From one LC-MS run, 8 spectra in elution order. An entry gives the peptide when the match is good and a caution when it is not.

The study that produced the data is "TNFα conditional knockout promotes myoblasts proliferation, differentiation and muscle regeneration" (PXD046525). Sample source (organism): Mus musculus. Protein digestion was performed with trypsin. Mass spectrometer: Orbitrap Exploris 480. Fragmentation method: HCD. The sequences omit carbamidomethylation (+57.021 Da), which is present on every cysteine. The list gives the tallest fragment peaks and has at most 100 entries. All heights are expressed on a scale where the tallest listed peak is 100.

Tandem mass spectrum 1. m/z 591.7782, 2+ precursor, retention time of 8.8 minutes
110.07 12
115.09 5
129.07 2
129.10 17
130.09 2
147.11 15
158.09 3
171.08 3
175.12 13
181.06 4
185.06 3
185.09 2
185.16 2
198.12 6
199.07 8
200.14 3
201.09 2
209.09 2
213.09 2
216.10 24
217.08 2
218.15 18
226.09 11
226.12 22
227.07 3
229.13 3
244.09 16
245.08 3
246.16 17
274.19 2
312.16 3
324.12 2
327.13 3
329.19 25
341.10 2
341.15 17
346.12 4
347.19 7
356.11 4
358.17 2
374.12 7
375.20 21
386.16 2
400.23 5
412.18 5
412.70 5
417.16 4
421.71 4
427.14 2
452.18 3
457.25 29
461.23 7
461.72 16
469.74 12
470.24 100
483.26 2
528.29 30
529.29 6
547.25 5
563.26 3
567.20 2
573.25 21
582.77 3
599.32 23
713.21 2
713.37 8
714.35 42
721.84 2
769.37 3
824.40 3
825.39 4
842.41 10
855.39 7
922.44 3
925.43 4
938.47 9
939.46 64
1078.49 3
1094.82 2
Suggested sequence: NEPQN[Deamidated]AAGAPGR, 0.99
Molecular formula: C47H75N17O19; Calculated monoisotopic mass: 1181.5425 Da; Explained intensity: 63%; Cleavages seen: 9 of 11
Peak assignments:
129.07 internal AG
158.09 y1-NH3
175.12 y1
198.12 internal PQ-CO
216.10 a2
226.09 b2-H2O
226.12 internal PQ
227.07 b2-NH3
244.09 b2
312.16 y3-NH3
324.12 b3-NH3
329.19 y3
341.15 b3
400.23 y4
412.18 internal PQN[Deamidated]A
421.71 y9^2
452.18 b4-NH3
457.25 y5
461.72 y10-NH3^2
470.24 y10^2
528.29 y6
582.77 prec-H2O^2
599.32 y7
714.35 y8
825.39 y9-NH3
842.41 y9
922.44 y10-NH3
939.46 y10

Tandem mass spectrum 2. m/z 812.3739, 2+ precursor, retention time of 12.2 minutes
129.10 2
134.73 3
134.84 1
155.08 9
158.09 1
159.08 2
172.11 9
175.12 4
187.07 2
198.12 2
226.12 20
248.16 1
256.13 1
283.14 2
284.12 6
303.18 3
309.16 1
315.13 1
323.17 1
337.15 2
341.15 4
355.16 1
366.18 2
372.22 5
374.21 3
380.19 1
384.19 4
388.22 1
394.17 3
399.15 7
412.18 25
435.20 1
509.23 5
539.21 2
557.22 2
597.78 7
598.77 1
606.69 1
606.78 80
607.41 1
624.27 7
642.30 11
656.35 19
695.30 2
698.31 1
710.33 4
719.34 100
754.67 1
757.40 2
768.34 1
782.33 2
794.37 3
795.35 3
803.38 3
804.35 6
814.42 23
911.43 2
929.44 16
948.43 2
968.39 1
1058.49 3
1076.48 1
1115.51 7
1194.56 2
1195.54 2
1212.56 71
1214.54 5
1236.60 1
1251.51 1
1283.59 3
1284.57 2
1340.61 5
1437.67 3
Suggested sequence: GEPGAPGEN[Deamidated]GTPGQAGAR, 0.99
Molecular formula: C65H102N22O27; Calculated monoisotopic mass: 1622.7285 Da; Explained intensity: 85%; Cleavages seen: 13 of 17
Peak assignments:
155.08 internal PG
158.09 y1-NH3
159.08 a2
175.12 y1
187.07 b2
226.12 internal PGA
256.13 a3
283.14 internal PGQ
284.12 b3
303.18 y3
323.17 internal PGAP
341.15 b4
355.16 internal EPGA
374.21 y4
380.19 internal PGAPG
384.19 a5
394.17 b5-H2O
399.15 internal PGEN[Deamidated]
412.18 b5
509.23 b6
557.22 internal PGEN[Deamidated]GT
597.78 y13-H2O^2
606.78 y13^2
642.30 y14^2
656.35 y7
695.30 b8
710.33 y16-H2O^2
719.34 y16^2
757.40 y8
814.42 y9
911.43 y10-H2O
929.44 y10
968.39 b11
1058.49 y11
1115.51 y12
1194.56 y13-H2O
1195.54 y13-NH3
1212.56 y13
1283.59 y14
1340.61 y15
1437.67 y16

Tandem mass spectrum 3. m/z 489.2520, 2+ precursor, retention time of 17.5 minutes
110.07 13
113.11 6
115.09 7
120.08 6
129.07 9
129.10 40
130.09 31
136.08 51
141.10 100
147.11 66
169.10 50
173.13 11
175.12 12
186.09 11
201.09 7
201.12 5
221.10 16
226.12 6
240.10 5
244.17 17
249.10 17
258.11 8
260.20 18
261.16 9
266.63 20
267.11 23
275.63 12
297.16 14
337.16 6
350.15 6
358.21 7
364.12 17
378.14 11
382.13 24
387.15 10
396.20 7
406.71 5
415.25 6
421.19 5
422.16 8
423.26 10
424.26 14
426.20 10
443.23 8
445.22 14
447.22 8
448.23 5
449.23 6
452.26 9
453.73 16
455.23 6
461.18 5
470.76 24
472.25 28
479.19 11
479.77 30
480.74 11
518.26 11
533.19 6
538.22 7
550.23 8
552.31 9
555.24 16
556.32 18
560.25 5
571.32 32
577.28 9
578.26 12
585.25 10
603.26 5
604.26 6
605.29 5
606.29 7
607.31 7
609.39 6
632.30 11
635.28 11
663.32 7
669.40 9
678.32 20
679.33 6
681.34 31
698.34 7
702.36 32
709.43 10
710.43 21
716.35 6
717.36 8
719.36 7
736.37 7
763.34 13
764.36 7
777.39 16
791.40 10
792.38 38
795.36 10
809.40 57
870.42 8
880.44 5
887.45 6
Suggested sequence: [Delta:H(2)C(2)]-AAQEEYIK, 0.85
Calculated monoisotopic mass: 976.4866 Da; Explained intensity: 40%; Cleavages seen: 7 of 7
Peak assignments:
129.10 y1-H2O
130.09 y1-NH3
136.08 immonium Y
141.10 a2
147.11 y1
169.10 b2
260.20 y2
297.16 b3
387.15 internal QEE
396.20 y6-H2O^2
423.26 y3
426.20 b4
480.74 prec-NH3^2
538.22 b5-NH3
552.31 y4
555.24 b5
681.34 y5
791.40 y6-H2O
792.38 y6-NH3
809.40 y6
880.44 y7

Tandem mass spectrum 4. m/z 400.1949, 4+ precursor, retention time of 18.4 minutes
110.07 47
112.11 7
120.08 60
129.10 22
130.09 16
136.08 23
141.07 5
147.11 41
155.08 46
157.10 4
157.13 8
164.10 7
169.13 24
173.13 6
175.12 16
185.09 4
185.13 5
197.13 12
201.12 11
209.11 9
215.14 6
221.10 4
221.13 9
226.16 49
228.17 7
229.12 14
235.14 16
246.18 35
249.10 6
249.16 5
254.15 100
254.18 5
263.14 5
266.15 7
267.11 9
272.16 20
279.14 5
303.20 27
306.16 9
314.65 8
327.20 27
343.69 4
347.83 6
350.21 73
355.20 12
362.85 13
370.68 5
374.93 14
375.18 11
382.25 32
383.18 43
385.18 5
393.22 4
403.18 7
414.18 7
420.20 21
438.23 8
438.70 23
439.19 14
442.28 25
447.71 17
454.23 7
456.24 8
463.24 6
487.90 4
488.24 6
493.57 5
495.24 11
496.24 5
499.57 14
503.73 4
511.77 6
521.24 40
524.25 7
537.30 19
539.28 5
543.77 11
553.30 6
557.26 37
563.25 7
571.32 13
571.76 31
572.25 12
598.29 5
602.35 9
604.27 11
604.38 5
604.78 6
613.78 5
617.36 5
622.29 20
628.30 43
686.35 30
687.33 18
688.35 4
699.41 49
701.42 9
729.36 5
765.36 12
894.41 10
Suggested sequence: T[Dehydrated]GTITTFEHAHNMR, 0.60; else TGT[Dehydrated]ITTFEHAHNMR, 0.25
Too few site-determining ions to place the modification firmly.
Peak assignments for the first candidate:
110.07 immonium H
120.08 immonium F
141.07 b2
175.12 y1
254.15 internal GTI-H2O
272.16 internal GTI
279.14 y4^2
306.16 y2
314.65 y5^2
327.20 a4
347.83 y8^3
355.20 b4
383.18 y6^2
403.18 y3-NH3
414.18 internal FEH
420.20 y3
438.23 b5-H2O
438.70 y7-H2O^2
439.19 y7-NH3^2
447.71 y7^2
456.24 b5
521.24 y8^2
539.28 b6-H2O
557.26 y4
563.25 y9-NH3^2
571.76 y9^2
613.78 y10-NH3^2
622.29 y10^2
628.30 y5
686.35 b7-H2O
729.36 y12^2
765.36 y6
894.41 y7

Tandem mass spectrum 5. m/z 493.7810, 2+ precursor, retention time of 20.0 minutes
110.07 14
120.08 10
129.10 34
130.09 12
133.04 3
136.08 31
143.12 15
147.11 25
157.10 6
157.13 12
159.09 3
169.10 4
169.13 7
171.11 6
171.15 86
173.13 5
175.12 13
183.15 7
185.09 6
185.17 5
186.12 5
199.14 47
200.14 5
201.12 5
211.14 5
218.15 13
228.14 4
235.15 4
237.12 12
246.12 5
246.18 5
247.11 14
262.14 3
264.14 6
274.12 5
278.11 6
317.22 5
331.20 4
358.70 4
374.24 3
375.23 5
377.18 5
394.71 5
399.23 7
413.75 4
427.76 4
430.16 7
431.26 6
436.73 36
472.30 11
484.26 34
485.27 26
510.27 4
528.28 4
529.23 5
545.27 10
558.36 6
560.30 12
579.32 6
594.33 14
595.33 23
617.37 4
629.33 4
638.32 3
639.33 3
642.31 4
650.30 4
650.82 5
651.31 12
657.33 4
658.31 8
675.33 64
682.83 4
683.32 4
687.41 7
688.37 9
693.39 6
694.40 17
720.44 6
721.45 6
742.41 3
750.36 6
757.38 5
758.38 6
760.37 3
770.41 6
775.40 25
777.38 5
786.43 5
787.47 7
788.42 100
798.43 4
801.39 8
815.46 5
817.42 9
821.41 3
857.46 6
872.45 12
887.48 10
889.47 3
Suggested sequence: VVIN[Deamidated]GQEVK, 0.99
Molecular formula: C43H75N11O15; Calculated monoisotopic mass: 985.5444 Da; Explained intensity: 43%; Cleavages seen: 7 of 8
Peak assignments:
129.10 y1-H2O
130.09 y1-NH3
147.11 y1
171.15 a2
199.14 b2
246.18 y2
375.23 y3
394.71 y7^2
430.16 internal N[Deamidated]GQE
485.27 prec-NH3^2
560.30 y5
594.33 b6-H2O
657.33 y6-H2O
658.31 y6-NH3
675.33 y6
770.41 y7-H2O
788.42 y7
887.48 y8

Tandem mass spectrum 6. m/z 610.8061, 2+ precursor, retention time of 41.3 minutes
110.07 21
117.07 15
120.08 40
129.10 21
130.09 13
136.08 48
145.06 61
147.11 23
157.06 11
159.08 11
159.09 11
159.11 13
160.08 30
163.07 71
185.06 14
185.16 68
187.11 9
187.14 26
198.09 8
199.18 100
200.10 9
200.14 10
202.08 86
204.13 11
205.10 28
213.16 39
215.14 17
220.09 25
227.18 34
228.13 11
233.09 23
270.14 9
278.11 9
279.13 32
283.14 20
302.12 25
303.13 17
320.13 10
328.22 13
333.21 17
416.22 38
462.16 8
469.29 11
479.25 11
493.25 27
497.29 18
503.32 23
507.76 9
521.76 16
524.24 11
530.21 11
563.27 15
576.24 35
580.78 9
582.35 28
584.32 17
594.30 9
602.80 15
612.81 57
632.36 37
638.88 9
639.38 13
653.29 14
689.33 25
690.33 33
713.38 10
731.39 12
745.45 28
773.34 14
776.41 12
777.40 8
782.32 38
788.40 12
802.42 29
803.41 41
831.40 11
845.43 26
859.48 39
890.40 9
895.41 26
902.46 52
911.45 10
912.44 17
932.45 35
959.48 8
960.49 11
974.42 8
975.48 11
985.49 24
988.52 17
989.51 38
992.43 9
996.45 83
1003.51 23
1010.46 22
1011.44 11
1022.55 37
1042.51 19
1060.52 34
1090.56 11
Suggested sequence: MTSVLICPDGK, 0.90
Molecular formula: C51H89N13O17S2; Calculated monoisotopic mass: 1219.5941 Da; Explained intensity: 15%; Cleavages seen: 9 of 10
Peak assignments:
129.10 y1-H2O
130.09 y1-NH3
147.11 y1
187.11 y2-NH3
204.13 y2
205.10 a2
233.09 b2
302.12 b3-H2O
320.13 b3
416.22 y4
576.24 y5
689.33 y6
802.42 y7
902.46 b8
988.52 y9

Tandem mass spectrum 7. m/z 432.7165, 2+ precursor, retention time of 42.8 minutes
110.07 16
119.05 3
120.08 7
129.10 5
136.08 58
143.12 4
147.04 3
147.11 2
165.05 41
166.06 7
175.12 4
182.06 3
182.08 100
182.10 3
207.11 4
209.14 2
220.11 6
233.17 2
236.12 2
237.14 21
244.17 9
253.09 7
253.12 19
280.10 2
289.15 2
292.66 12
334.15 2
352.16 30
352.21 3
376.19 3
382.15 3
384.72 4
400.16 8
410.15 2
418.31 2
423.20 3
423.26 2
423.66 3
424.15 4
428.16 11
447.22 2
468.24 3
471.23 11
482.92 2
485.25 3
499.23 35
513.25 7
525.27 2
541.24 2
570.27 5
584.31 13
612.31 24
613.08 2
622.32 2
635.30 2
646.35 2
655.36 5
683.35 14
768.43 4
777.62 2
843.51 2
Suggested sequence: VHDFIAY, 0.95
Molecular formula: C42H57N9O11; Calculated monoisotopic mass: 863.4178 Da; Explained intensity: 65%; Cleavages seen: 5 of 6
Peak assignments:
110.07 immonium H
120.08 immonium F
136.08 immonium Y
182.08 y1
209.14 a2
237.14 b2
253.09 internal HD
253.12 y2
334.15 b3-H2O
352.16 b3
376.19 internal DFI
400.16 internal HDF
471.23 a4
499.23 b4
513.25 internal HDFI
612.31 b5
655.36 a6
683.35 b6

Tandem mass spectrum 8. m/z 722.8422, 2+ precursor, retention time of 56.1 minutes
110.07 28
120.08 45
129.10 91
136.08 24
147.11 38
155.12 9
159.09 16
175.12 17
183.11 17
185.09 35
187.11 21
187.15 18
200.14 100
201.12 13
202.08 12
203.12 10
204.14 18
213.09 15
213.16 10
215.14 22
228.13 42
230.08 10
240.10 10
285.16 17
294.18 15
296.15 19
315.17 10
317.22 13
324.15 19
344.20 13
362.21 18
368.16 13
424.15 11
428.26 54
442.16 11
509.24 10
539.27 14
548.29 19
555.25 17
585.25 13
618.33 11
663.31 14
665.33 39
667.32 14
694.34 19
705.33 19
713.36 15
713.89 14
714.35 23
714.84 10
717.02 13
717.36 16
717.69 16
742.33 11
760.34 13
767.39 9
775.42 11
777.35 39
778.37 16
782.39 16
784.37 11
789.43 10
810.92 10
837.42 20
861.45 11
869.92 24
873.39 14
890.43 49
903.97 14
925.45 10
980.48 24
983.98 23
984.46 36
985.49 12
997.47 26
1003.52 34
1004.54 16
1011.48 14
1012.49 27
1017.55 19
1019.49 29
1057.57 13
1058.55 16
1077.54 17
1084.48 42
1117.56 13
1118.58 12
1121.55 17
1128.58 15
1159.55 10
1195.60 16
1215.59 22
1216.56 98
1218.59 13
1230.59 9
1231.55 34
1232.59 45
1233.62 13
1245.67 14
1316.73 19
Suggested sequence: DPN[Deamidated]NLLNDWSQK, 0.95
Molecular formula: C62H93N17O23; Calculated monoisotopic mass: 1443.6630 Da; Explained intensity: 27%; Cleavages seen: 10 of 11
Peak assignments:
129.10 y1-H2O
147.11 y1
159.09 immonium W
185.09 a2
213.09 b2
344.20 y3-H2O
362.21 y3
424.15 b4-H2O
442.16 b4
548.29 y4
555.25 b5
663.31 y5
665.33 y11^2
760.34 y6-NH3
777.35 y6
890.43 y7
985.49 y8-H2O
1003.52 y8
1117.56 y9
1215.59 y10-NH3
1232.59 y10